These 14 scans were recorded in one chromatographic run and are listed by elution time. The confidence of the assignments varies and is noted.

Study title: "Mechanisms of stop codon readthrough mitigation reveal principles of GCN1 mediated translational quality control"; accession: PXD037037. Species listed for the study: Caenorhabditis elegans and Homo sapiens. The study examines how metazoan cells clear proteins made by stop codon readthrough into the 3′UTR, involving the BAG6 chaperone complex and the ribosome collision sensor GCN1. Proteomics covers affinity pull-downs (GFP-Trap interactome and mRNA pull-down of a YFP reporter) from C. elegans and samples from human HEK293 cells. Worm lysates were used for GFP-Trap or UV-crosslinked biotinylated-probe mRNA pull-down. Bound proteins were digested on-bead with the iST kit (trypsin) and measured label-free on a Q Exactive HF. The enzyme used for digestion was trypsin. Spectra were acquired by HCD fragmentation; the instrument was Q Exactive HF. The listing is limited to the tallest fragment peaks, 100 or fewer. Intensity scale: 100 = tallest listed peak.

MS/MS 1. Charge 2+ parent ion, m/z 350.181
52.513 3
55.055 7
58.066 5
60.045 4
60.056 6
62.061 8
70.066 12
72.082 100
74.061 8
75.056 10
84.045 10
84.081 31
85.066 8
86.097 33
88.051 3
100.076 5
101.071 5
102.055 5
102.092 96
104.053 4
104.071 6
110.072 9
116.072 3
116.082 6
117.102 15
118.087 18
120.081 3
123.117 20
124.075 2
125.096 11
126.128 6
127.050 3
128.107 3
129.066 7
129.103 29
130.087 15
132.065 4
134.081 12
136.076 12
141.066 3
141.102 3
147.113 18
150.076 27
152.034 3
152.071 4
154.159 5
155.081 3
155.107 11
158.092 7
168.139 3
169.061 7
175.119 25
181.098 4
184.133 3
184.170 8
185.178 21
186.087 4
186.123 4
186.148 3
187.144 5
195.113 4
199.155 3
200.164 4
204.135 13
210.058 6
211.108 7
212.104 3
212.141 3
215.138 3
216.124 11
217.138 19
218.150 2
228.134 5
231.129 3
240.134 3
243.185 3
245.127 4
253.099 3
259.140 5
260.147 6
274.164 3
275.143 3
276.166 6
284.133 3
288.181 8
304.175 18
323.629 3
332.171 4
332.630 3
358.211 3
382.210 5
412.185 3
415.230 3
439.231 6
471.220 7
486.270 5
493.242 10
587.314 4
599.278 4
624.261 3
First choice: no peptide assigned
Observed mass: 698.347 Da

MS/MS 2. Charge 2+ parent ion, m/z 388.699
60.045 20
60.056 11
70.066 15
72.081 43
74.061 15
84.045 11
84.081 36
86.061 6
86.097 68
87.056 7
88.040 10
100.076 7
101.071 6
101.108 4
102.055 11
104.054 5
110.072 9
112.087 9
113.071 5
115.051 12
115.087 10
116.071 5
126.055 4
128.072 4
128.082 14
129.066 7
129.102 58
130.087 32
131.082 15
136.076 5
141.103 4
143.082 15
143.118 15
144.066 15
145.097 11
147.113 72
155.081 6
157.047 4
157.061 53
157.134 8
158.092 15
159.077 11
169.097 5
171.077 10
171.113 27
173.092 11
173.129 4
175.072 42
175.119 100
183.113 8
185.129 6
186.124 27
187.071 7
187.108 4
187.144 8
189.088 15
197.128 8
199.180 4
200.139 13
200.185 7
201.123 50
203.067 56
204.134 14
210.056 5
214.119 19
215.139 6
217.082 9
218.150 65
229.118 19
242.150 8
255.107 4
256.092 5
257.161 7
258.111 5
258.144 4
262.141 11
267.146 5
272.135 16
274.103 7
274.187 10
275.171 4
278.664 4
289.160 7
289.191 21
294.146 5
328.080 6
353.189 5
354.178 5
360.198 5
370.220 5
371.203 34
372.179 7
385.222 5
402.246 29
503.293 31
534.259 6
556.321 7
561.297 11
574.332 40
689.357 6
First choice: SDATLNR 95%
Intensity explained: 32% | Observed mass: 775.383 Da
Ion assignments:
* 60.045 = a1
* 74.061 = imm(T)
* 86.097 = imm(L/I)
* 87.056 = imm(N)
* 88.040 = imm(D)
* 112.087 = imm(R-NH3)
* 158.092 = y1-NH3
* 175.072 = a2
* 175.119 = y1
* 203.067 = b2
* 256.092 = b3-H2O
* 272.135 = y2-NH3
* 274.103 = b3
* 278.664 = y5-H2O^2+
* 289.160 = y2
* 385.222 = y3-NH3
* 402.246 = y3
* 503.293 = y4
* 556.321 = y5-H2O
* 574.332 = y5
* 689.357 = y6

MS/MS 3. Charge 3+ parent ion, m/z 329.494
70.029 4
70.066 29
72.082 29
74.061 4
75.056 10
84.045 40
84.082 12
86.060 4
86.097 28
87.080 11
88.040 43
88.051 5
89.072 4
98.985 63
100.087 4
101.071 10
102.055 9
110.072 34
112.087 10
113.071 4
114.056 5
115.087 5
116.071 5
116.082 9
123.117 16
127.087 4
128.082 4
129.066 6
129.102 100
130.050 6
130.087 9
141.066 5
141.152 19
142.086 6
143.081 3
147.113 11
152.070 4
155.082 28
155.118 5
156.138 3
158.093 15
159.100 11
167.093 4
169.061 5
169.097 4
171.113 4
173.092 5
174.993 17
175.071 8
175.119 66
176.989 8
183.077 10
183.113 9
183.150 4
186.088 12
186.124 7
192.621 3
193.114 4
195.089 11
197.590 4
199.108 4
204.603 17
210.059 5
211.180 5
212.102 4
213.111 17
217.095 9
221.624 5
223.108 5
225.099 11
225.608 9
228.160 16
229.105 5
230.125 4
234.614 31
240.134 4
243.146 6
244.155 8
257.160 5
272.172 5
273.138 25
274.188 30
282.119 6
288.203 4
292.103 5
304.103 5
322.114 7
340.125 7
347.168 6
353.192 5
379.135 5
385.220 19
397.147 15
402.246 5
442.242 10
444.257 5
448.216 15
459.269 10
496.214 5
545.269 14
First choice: no confident match
Observed mass: 985.460 Da

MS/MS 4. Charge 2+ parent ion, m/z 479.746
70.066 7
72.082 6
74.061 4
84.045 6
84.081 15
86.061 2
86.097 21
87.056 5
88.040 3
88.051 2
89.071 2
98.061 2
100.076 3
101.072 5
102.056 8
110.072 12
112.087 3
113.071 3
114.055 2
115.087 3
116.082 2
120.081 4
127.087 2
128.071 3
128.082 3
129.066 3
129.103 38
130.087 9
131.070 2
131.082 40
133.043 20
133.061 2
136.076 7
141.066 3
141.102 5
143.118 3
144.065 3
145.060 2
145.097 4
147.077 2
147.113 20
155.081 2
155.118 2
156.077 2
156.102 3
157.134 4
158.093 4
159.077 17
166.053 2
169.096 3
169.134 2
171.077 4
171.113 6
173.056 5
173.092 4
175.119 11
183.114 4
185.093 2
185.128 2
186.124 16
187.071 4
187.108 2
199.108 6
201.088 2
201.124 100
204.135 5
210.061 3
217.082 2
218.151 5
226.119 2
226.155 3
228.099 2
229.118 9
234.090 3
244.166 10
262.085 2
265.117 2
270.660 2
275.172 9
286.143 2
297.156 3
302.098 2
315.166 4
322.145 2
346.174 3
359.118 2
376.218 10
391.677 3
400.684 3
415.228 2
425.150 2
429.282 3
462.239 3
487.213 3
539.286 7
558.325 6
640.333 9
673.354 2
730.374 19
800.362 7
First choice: DIGDEGKPK 85%
Intensity explained: 45% | Observed mass: 957.477 Da
Ion assignments:
* 70.066 = imm(P)
* 84.045 = imm(E-H2O)
* 84.081 = imm(K-NH3)
* 86.097 = imm(L/I)
* 88.040 = a1
* 102.056 = imm(E)
* 129.103 = y1-H2O
* 130.087 = y1-NH3
* 147.113 = y1
* 201.124 = a2
* 226.155 = y2-H2O
* 229.118 = b2
* 244.166 = y2
* 270.660 = y5-H2O^2+
* 286.143 = b3
* 297.156 = internal-EGK-H2O
* 302.098 = internal-GDE
* 315.166 = internal-EGK
* 359.118 = internal-GDEG
* 429.282 = y4
* 558.325 = y5
* 673.354 = y6
* 730.374 = y7

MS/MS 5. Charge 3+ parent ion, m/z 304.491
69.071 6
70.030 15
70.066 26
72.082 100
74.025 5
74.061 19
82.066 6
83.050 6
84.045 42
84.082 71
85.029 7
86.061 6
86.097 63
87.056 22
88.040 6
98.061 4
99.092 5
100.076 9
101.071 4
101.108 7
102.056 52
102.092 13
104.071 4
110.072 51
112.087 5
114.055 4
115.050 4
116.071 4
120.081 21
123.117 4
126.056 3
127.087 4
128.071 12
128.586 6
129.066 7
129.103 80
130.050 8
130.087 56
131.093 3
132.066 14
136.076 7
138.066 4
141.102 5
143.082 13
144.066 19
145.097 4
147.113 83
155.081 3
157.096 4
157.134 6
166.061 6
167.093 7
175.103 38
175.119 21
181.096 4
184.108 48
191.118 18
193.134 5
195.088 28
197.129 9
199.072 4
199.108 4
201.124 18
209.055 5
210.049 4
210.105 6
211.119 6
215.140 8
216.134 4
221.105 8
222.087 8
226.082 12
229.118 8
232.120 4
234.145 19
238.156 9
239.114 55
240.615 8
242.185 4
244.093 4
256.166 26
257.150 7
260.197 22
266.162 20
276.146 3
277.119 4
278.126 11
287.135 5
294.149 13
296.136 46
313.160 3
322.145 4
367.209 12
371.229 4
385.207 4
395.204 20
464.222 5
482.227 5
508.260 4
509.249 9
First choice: unassigned
Observed mass: 910.451 Da

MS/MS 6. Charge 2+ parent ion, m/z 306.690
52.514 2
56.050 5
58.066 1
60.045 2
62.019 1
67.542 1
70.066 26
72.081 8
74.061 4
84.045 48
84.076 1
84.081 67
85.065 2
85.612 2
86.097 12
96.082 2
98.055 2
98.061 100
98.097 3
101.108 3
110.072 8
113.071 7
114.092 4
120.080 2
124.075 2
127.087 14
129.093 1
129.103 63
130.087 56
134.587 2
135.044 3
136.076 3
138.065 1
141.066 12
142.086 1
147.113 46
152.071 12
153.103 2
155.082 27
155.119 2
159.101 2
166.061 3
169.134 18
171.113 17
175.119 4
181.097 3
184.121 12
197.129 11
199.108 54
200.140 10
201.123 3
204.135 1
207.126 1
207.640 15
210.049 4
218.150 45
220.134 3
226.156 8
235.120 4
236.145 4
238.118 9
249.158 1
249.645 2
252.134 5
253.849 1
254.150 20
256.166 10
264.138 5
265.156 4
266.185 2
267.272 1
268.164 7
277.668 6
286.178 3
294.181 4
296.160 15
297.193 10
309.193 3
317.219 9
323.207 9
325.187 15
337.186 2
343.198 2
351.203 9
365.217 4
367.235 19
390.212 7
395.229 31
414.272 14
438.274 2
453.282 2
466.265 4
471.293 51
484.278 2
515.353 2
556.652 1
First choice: unassigned
Observed mass: 611.365 Da

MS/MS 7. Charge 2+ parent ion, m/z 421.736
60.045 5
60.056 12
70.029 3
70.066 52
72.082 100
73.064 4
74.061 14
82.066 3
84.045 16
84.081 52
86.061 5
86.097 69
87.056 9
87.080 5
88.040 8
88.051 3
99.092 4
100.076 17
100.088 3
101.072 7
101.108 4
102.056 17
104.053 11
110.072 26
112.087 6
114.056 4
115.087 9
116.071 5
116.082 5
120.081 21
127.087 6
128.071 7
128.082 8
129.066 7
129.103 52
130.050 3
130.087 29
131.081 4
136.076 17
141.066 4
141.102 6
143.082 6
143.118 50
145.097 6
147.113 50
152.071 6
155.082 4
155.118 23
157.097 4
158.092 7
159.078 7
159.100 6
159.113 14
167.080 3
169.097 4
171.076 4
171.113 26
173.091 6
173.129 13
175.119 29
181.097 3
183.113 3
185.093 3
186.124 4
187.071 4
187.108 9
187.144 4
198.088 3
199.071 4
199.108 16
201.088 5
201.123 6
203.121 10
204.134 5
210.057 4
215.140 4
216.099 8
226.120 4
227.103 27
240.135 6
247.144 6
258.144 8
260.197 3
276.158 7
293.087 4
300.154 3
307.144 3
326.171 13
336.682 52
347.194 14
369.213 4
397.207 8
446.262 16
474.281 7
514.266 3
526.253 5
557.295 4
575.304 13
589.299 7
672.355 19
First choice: no reliable match
Observed mass: 841.457 Da

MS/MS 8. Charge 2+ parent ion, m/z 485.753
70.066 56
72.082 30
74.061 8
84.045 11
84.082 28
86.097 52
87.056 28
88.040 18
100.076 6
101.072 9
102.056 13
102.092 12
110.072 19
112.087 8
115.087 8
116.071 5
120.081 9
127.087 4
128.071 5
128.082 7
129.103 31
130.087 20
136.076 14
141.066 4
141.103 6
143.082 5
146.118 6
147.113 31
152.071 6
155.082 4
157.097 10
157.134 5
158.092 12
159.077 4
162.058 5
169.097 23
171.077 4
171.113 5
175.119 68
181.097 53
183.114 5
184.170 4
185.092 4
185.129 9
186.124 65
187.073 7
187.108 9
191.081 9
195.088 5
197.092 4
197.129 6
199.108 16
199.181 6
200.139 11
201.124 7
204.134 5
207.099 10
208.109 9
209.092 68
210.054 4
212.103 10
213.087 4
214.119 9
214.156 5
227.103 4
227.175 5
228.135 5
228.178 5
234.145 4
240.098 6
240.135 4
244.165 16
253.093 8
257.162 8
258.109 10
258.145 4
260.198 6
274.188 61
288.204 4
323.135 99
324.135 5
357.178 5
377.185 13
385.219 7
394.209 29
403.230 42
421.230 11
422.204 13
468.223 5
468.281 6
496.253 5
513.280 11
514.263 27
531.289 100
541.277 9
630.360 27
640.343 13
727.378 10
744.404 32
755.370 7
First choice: EPNVQEVR 99%
Intensity explained: 57% | Observed mass: 969.491 Da
Ion assignments:
* 70.066 = imm(P)
* 72.082 = imm(V)
* 84.045 = imm(E-H2O)
* 87.056 = imm(N)
* 101.072 = imm(Q)
* 102.056 = a1
* 112.087 = imm(R-NH3)
* 158.092 = y1-NH3
* 175.119 = y1
* 186.124 = internal-NV-CO
* 199.108 = a2
* 200.139 = internal-VQ-CO
* 209.092 = b2-H2O
* 212.103 = internal-PN
* 214.119 = internal-NV
* 227.103 = b2
* 228.135 = internal-VQ
* 240.098 = internal-QE-H2O
* 257.162 = y2-NH3
* 258.109 = internal-QE
* 274.188 = y2
* 323.135 = b3-H2O
* 357.178 = internal-VQE
* 385.219 = y3-H2O
* 403.230 = y3
* 421.230 = y7^2+
* 422.204 = b4-H2O
* 513.280 = y4-H2O
* 514.263 = y4-NH3
* 531.289 = y4
* 630.360 = y5
* 727.378 = y6-NH3
* 744.404 = y6

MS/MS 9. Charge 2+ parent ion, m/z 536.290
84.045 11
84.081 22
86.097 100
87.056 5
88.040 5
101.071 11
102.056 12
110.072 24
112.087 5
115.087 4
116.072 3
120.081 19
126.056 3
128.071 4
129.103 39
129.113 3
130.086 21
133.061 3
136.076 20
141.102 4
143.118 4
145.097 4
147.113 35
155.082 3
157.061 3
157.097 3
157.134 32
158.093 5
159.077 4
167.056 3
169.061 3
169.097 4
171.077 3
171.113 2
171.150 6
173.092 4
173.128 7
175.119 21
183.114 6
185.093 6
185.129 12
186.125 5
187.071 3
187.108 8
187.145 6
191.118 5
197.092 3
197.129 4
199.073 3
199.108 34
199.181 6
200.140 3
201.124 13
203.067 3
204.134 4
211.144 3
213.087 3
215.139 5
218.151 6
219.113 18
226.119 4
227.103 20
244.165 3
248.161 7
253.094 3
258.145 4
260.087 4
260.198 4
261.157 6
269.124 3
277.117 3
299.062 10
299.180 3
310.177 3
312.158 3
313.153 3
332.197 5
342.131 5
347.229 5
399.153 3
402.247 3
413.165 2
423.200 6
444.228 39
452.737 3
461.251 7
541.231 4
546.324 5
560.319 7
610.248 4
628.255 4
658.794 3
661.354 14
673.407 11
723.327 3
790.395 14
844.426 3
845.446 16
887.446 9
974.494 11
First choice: ALPEDAQSIK 95%
Intensity explained: 45% | Observed mass: 1070.565 Da
Ion assignments:
* 84.045 = imm(E-H2O)
* 84.081 = imm(K-NH3)
* 86.097 = imm(L/I)
* 88.040 = imm(D)
* 101.071 = imm(Q)
* 102.056 = imm(E)
* 129.103 = y1-H2O
* 130.086 = y1-NH3
* 147.113 = y1
* 157.134 = a2
* 185.129 = b2
* 260.198 = y2
* 342.131 = internal-PED
* 347.229 = y3
* 413.165 = internal-PEDA
* 444.228 = y8^2+
* 546.324 = y5
* 628.255 = internal-PEDAQS
* 661.354 = y6
* 790.395 = y7
* 887.446 = y8

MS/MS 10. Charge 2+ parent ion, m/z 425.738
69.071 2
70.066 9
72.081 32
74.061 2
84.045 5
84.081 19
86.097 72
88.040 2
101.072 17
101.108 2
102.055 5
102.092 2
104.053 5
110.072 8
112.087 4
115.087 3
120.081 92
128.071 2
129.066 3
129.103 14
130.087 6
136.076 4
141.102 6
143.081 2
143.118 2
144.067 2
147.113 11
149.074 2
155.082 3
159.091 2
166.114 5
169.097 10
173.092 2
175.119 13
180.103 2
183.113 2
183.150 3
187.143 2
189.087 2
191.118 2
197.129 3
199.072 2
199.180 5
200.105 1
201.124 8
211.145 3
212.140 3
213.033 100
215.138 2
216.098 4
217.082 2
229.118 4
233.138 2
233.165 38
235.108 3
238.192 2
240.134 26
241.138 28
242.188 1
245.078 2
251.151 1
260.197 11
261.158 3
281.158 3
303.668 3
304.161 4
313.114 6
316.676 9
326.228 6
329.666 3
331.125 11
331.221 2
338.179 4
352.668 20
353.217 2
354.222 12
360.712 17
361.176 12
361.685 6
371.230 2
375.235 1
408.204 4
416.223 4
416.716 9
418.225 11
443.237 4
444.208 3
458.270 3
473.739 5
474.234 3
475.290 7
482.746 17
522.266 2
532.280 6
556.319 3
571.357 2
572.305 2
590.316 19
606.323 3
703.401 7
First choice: FIDSQLK 75%
Observed mass: 849.461 Da
Ion assignments:
* 84.045 = imm(Q-NH3)
* 84.081 = imm(K-NH3)
* 86.097 = imm(L/I)
* 88.040 = imm(D)
* 101.072 = imm(Q)
* 101.108 = imm(K)
* 120.081 = imm(F)
* 129.103 = y1-H2O
* 130.087 = y1-NH3
* 147.113 = y1
* 233.165 = a2
* 242.188 = y2-H2O
* 260.197 = y2
* 261.158 = b2
* 313.114 = internal-DSQ-H2O
* 331.125 = internal-DSQ
* 371.230 = y3-NH3
* 444.208 = internal-IDSQ
* 475.290 = y4
* 572.305 = y5-H2O
* 590.316 = y5
* 703.401 = y6

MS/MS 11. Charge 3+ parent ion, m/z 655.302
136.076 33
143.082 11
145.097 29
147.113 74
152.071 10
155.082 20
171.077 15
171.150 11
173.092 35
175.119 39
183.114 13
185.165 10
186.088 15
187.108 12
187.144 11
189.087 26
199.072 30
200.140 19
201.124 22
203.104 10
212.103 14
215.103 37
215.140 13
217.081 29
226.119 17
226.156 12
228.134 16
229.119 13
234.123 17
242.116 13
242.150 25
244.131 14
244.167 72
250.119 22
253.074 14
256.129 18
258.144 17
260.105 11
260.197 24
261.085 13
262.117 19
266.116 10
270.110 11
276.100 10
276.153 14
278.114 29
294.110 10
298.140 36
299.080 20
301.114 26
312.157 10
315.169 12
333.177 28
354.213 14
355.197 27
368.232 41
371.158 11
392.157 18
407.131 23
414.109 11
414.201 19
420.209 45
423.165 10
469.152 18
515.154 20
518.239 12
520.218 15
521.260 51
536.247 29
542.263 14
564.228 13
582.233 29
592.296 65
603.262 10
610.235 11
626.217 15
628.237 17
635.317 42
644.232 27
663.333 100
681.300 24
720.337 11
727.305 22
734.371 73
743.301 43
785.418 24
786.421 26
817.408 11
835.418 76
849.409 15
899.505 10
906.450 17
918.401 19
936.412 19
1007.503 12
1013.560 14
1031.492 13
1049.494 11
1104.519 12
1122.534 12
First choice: unidentified
Observed mass: 1962.884 Da

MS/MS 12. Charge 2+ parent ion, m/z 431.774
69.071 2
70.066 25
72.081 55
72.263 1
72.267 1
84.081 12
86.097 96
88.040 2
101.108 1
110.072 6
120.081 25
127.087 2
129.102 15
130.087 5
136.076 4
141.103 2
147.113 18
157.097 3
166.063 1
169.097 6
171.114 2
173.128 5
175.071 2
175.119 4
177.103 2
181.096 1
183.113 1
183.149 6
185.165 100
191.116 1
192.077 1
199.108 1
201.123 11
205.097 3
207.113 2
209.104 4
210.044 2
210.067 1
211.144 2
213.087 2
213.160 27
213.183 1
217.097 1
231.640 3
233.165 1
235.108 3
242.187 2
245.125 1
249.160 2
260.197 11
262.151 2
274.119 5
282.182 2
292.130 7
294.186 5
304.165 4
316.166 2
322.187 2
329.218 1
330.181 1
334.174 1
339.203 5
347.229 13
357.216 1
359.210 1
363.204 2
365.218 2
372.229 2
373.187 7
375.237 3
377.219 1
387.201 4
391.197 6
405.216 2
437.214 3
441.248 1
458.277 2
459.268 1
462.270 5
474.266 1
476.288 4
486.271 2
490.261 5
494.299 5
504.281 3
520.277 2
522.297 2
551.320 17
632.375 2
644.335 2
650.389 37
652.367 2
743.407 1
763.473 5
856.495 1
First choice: VIVGFSLK 99%
Intensity explained: 75% | Observed mass: 861.533 Da
Ion assignments:
* 72.081 = imm(V)
* 84.081 = imm(K-NH3)
* 86.097 = imm(L/I)
* 101.108 = imm(K)
* 120.081 = imm(F)
* 129.102 = y1-H2O
* 130.087 = y1-NH3
* 147.113 = y1
* 157.097 = internal-VG
* 173.128 = internal-SL-CO
* 177.103 = internal-GF-CO
* 183.113 = internal-SL-H2O
* 185.165 = a2
* 201.123 = internal-SL
* 205.097 = internal-GF
* 207.113 = internal-FS-CO
* 213.160 = b2
* 217.097 = internal-FS-H2O
* 235.108 = internal-FS
* 242.187 = y2-H2O
* 260.197 = y2
* 274.119 = internal-GFS-H2O
* 292.130 = internal-GFS
* 304.165 = internal-VGF
* 329.218 = y3-H2O
* 347.229 = y3
* 391.197 = internal-VGFS
* 405.216 = internal-GFSL
* 476.288 = y4-H2O
* 494.299 = y4
* 551.320 = y5
* 632.375 = y6-H2O
* 650.389 = y6
* 763.473 = y7

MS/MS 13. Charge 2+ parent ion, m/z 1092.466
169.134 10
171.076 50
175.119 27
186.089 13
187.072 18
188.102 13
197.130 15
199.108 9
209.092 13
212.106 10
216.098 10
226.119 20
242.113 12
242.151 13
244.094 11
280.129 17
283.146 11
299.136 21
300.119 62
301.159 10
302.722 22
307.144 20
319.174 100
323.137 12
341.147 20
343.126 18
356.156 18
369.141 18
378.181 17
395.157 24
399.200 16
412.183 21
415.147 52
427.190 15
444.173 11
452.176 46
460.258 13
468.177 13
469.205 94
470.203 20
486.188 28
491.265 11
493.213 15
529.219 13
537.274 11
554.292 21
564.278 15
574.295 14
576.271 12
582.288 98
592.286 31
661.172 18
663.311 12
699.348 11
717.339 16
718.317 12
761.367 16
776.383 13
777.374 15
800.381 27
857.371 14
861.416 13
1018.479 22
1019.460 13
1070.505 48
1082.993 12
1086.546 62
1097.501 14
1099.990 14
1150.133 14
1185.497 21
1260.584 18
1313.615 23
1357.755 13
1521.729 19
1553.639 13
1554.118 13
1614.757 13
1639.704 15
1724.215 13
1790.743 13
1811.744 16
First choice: no reliable match
Observed mass: 2182.917 Da

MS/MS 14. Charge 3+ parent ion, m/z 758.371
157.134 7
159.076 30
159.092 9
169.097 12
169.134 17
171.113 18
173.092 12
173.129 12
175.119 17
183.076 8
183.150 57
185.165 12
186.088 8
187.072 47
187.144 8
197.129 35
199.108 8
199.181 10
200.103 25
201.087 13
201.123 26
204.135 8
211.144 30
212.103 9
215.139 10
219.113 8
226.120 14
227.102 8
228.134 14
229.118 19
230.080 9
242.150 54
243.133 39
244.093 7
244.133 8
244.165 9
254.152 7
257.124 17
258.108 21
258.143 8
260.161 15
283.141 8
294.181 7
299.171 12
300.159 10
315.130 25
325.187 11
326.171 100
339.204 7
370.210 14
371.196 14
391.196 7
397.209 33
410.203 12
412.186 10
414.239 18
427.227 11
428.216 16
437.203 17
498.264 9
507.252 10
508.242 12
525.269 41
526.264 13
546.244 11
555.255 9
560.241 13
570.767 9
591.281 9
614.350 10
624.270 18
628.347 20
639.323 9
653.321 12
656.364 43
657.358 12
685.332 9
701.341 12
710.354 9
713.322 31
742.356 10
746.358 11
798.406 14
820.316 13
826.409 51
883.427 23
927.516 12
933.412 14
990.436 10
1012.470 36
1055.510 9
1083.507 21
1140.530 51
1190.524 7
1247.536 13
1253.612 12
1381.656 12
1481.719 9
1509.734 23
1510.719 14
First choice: no confident match
Observed mass: 2272.091 Da